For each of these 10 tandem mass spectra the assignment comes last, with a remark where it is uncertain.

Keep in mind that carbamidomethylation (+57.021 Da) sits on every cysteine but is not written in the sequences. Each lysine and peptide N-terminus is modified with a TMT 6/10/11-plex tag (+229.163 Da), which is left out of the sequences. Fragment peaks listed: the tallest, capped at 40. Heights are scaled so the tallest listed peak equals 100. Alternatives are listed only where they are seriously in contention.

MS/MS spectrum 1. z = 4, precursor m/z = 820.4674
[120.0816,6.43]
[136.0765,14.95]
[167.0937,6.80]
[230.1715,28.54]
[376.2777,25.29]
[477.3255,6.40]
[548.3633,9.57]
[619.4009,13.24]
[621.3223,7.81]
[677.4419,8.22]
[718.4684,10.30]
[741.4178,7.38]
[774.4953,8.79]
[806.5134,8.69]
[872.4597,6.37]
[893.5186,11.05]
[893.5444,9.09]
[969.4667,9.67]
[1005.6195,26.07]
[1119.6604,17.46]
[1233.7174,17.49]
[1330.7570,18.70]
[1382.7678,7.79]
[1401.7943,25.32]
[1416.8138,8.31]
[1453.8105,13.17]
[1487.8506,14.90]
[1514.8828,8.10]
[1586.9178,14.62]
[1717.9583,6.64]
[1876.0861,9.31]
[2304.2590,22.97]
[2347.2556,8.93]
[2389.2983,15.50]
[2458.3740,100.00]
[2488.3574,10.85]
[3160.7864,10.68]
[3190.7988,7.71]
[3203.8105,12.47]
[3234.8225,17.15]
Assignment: not identified
Neutral mass: 3277.840 Da

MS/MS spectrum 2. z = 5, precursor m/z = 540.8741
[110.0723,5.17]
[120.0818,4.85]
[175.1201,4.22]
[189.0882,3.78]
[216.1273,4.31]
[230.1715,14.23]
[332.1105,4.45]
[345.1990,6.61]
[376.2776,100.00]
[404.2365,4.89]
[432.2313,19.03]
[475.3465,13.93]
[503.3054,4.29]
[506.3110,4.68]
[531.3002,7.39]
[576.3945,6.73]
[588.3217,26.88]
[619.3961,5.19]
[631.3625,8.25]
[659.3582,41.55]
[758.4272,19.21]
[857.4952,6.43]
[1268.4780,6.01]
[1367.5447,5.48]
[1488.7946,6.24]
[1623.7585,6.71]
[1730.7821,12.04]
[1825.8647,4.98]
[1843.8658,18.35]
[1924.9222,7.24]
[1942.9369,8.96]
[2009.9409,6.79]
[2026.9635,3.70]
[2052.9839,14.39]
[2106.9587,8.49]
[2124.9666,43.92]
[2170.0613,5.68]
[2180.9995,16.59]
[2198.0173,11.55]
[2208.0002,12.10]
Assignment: DSVGAVVLGEYEHISEGDTVK with a calcium ion in place of two protons (+37.947 Da); the site is not settled
Confidence: good
Lower-ranked matches: nothing close
Species: Cupriavidus necator
Neutral mass: 2699.334 Da
Assignments:
mz,ion
110.07,Imm-H
230.17,cleaved tag
345.20,b1+
376.28,y1+
404.24,a2+
432.23,b2+
475.35,y2+
503.31,a3+
531.30,b3+
576.39,y3+
588.32,b4+
631.36,a5+
659.36,b5+
758.43,b6+
857.50,b7+
1623.76,b13+
1730.78,y13+
1825.86,y14-H2O+
1843.87,y14+
1924.92,y15-H2O+
1942.94,y15+
2009.94,b17+
2106.96,b18-H2O+
2124.97,b18+
2170.06,y18+
2208.00,b19-H2O+

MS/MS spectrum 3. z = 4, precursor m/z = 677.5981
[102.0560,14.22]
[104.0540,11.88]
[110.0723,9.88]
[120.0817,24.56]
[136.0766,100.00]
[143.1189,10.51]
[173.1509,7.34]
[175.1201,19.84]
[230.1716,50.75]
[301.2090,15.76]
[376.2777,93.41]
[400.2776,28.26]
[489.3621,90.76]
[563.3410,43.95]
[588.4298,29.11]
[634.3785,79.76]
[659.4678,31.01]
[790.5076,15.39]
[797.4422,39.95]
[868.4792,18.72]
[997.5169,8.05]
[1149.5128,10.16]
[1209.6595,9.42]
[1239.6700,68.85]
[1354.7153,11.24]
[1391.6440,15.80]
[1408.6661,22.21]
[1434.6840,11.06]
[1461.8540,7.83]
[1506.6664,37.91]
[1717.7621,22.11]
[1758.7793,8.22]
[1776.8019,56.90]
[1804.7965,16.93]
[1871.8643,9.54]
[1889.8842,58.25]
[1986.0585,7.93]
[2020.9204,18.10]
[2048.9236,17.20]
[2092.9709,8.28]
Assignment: AVYAYAENIEDPNSLMAVLK, carrying a calcium ion in place of two protons (+37.947 Da) at an undetermined site
Confidence: good
Lower-ranked matches: nothing close
Species: Cupriavidus necator
Neutral mass: 2706.363 Da
Assignments:
mz,ion
102.06,Imm-E
104.05,Imm-M
136.08,Imm-Y
230.17,cleaved tag
301.21,b1+
376.28,y1+
400.28,b2+
489.36,y2+
563.34,b3+
588.43,y3+
634.38,b4+
659.47,y4+
790.51,y5+
797.44,b5+
868.48,b6+
997.52,b7+
1391.64,b10+
1506.67,b11+
1717.76,b13+
1776.80,a14+
1804.80,b14+
2020.92,a16+
2048.92,b16+

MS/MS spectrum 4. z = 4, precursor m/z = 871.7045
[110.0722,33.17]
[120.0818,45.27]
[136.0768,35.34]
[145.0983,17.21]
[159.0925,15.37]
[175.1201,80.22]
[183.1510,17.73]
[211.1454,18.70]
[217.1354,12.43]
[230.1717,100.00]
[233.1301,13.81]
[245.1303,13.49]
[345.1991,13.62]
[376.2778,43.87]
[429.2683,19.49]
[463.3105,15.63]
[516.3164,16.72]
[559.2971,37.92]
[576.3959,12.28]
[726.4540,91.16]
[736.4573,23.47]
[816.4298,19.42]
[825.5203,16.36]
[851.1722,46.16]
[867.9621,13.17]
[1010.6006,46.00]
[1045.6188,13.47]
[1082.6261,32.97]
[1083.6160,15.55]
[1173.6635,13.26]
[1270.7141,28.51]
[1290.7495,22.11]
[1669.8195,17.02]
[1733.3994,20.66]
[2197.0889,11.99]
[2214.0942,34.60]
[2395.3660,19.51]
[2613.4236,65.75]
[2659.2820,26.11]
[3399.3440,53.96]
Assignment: DVDLFNKPEDISVMNPYGQVPILVER + a calcium ion in place of two protons (+37.947 Da) (site open)
Confidence: tentative
Lower-ranked matches: nothing close
Neutral mass: 3482.789 Da
Assignments:
mz,ion
120.08,Imm-F
136.08,Imm-Y
175.12,y1+
183.15,PI-CO internal
211.15,PI internal
230.17,cleaved tag
345.20,b1+
516.32,y4+
559.30,b3+
726.45,y6+
825.52,y7+
1010.60,y9+
1173.66,y10+
1270.71,y11+
1290.75,b7+
1669.82,b10+
2214.09,b15+
2659.28,b19+

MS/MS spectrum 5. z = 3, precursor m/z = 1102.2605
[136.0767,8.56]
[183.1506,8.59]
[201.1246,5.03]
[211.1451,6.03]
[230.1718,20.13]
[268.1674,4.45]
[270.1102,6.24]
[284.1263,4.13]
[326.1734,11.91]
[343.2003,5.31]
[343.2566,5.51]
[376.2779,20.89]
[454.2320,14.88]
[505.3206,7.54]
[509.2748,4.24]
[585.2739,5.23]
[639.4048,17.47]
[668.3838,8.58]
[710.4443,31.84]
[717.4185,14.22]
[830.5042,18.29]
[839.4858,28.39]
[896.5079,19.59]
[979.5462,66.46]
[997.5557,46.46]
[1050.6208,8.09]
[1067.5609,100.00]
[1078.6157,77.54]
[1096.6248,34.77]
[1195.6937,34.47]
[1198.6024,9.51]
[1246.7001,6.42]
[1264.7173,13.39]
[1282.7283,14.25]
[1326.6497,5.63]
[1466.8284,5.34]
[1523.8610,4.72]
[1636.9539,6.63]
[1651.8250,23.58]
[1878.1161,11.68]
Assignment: LAGPAAEGTVVSLAGLP[Oxidation]LDQMPGGSTYEK via the M+1 peak
Confidence: good
Lower-ranked matches: nothing close
Backbone bonds with an ion: 17 of 28
Species: Cupriavidus necator
Neutral mass: 3303.760 Da (M+1 peak)
Order taken from the database: A2-A5, L13-G15, P17-D19, P22-T26
Assignments:
mz,ion
136.08,Imm-Y
201.12,TV internal
230.17,cleaved tag
343.26,b1+
376.28,y1+
505.32,y2+
639.40,b5+
668.38,y3+
710.44,b6+
839.49,b7+
896.51,b8+
979.55,b9-H2O+
997.56,b9+
1067.56,y8+
1078.62,b10-H2O+
1096.62,b10+
1195.69,b11+
1198.60,y9+
1264.72,b12-H2O+
1282.73,b12+
1326.65,y10+
1523.86,b15+
1636.95,b16+

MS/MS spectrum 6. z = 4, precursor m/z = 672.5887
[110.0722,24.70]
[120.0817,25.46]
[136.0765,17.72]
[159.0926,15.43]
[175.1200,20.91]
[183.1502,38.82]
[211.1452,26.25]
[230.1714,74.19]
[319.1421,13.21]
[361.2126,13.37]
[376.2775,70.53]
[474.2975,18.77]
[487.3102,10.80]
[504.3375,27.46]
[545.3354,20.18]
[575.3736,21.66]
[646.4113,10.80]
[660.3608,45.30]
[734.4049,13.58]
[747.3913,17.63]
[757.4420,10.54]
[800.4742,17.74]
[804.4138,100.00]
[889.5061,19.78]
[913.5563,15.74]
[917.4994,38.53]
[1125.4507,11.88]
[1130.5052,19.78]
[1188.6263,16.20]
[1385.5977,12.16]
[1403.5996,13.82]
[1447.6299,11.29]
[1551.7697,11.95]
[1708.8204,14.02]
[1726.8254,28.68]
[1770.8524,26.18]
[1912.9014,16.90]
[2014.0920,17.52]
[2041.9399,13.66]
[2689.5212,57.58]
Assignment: MLADSGLPIISADTMEEAAQK, carrying a calcium ion in place of two protons (+37.947 Da) at an undetermined site
Confidence: good
Lower-ranked matches: nothing close
Species: Cupriavidus necator
Neutral mass: 2686.326 Da
Assignments:
mz,ion
183.15,LP-CO internal
211.15,LP internal
230.17,cleaved tag
361.21,b1+
376.28,y1+
474.30,b2+
487.31,y2-NH3+
504.34,y2+
545.34,b3+
575.37,y3+
646.41,y4+
660.36,b4+
747.39,b5+
757.44,y5-H2O+
804.41,b6+
889.51,a7+
917.50,b7+
1447.63,y11+
1551.77,b13+
1770.85,y14+
1912.90,b16+
2041.94,b17+

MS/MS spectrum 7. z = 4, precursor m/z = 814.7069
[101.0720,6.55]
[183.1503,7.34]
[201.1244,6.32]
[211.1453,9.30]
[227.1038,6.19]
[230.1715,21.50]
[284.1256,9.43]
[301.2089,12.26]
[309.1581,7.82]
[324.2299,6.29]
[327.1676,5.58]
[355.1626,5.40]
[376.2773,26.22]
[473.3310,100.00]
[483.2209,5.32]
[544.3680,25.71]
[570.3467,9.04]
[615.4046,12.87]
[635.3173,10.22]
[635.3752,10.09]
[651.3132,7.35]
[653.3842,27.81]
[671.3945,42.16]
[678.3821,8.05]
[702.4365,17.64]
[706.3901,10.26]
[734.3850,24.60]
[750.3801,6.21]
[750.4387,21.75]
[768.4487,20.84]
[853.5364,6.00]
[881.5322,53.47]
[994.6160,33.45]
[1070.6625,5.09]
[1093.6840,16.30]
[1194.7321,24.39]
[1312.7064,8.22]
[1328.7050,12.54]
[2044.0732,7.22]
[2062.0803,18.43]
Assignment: APATTPLLVTPP[Oxidation]GGPTQVPEGAQQSAAPK
Confidence: fair
Lower-ranked matches: nothing close
Neutral mass: 3254.798 Da
Assignments:
mz,ion
101.07,Imm-Q
183.15,PL-CO internal
201.12,VT internal
211.15,PL internal
227.10,PE internal
230.17,cleaved tag
284.13,PEG internal
301.21,b1+
309.16,PTQ-H2O internal
324.23,PLL internal
327.17,PTQ internal
355.16,PEGA internal
376.28,y1+
473.33,y2+
483.22,PEGAQ internal
544.37,y3+
570.35,b4+
615.40,y4+
653.38,b5-H2O+
671.39,b5+
702.44,y5+
706.39,y12++
750.44,b6-H2O+
768.45,b6+
853.54,a7+
881.53,b7+
994.62,b8+
1093.68,b9+
1194.73,b10+
1312.71,y11+
2044.07,y19-H2O+
2062.08,y19+

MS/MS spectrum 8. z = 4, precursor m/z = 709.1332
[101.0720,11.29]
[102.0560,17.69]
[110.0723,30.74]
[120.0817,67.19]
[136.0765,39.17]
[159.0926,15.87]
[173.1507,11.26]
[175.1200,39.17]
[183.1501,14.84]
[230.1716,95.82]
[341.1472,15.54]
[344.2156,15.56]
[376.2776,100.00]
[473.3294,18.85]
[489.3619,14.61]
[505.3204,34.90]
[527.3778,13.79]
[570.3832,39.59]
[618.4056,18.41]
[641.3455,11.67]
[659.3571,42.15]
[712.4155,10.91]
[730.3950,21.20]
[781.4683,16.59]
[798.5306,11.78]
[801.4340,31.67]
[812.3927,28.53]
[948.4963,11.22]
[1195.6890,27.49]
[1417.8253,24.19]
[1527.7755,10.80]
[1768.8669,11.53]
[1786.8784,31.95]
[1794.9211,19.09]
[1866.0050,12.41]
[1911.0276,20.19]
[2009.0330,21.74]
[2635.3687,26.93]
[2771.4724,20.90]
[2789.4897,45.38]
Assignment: NPKPGQDFFPLTVDYIEK with a potassium ion in place of a proton (+37.956 Da) (unlocalised)
Confidence: tentative
Lower-ranked matches: nothing close
Neutral mass: 2832.504 Da
Assignments:
mz,ion
101.07,Imm-Q
102.06,Imm-E
120.08,Imm-F
136.08,Imm-Y
230.17,cleaved tag
344.22,b1+
376.28,y1+
505.32,y2+
618.41,y3+
781.47,y4+
798.53,b3+
1527.78,b9+

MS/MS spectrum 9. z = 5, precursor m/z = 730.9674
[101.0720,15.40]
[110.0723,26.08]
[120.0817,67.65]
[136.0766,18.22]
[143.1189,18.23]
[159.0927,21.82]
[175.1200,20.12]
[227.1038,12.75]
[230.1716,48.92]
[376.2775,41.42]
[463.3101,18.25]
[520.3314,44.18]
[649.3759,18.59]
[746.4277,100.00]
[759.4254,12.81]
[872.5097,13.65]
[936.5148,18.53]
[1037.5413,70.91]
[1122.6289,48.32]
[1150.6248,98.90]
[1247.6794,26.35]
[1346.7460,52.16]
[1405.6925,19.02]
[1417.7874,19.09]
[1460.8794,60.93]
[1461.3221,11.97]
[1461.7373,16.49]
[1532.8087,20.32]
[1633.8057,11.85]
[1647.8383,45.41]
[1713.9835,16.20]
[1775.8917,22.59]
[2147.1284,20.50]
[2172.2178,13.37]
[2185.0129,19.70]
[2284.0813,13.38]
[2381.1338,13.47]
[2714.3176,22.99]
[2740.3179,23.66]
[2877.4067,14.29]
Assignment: FRDQFNLPVADDQLEEVPYITFPEGSK plus a calcium ion in place of two protons (+37.947 Da), site not determined
Confidence: tentative
Lower-ranked matches: FRDQFNIPVADDQLEEVPYITFPEGSK with a calcium ion in place of two protons (+37.947 Da) (unlocalised) (speculative)
Neutral mass: 3649.801 Da
Assignments (first sequence):
mz,ion
101.07,Imm-Q
120.08,Imm-F
136.08,Imm-Y
227.10,PE internal
230.17,cleaved tag
376.28,y1+
463.31,y2+
520.33,y3+
649.38,y4+
746.43,y5+
1037.54,b6+
1122.63,a7+
1150.62,b7+
1247.68,b8+
1346.75,b9+
1417.79,b10+
1532.81,b11+
1633.81,y12+
1647.84,b12+
1775.89,b13+
2185.01,b16+
2284.08,b17+
2381.13,b18+
2740.32,b21-H2O+

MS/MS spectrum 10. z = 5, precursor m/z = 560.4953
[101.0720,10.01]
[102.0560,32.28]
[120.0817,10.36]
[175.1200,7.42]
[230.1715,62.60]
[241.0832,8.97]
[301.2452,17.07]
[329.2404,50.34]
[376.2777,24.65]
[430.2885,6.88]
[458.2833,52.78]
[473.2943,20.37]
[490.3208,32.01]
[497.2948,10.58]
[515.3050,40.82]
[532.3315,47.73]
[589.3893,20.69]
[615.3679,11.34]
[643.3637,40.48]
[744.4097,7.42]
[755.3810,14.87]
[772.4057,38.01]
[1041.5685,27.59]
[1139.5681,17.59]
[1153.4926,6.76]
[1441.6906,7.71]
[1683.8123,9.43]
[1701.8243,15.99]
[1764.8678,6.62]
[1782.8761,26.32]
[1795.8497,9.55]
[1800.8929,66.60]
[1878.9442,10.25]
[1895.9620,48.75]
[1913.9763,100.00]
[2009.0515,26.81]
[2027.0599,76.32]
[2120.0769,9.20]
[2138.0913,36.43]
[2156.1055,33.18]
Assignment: VEGQELLVMREEDIMAVVNK + a calcium ion in place of two protons (+37.947 Da) (site open)
Confidence: good
Lower-ranked matches: nothing close
Species: Cupriavidus necator
Neutral mass: 2797.440 Da
Assignments:
mz,ion
101.07,Imm-Q
102.06,Imm-E
230.17,cleaved tag
301.25,a1+
329.24,b1+
376.28,y1+
430.29,a2+
458.28,b2+
473.29,y2-NH3+
490.32,y2+
497.29,b3-H2O+
515.31,b3+
589.39,y3+
615.37,a4+
643.36,b4+
744.41,a5+
755.38,b5-NH3+
772.41,b5+
1139.57,y8-NH3+
1683.81,y12-H2O+
1701.82,y12+
1782.88,y13-H2O+
1795.85,b13+
1800.89,y13+
1895.96,y14-H2O+
1913.98,y14+
2009.05,y15-H2O+
2027.06,y15+
2138.09,y16-H2O+
2156.11,y16+

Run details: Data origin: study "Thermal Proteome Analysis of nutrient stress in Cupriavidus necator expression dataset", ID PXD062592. The sample comes from Cupriavidus necator H16. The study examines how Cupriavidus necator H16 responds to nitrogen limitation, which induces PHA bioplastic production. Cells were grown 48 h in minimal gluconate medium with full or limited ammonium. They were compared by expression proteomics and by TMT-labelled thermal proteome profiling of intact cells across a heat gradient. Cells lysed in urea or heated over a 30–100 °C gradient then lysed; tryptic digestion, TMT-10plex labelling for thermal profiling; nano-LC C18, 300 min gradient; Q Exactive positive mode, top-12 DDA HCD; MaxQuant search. Cleavage enzyme: trypsin. MS instrument: Q Exactive. Where isotope peaks gave a fragment's charge, it was converted to its singly charged m/z.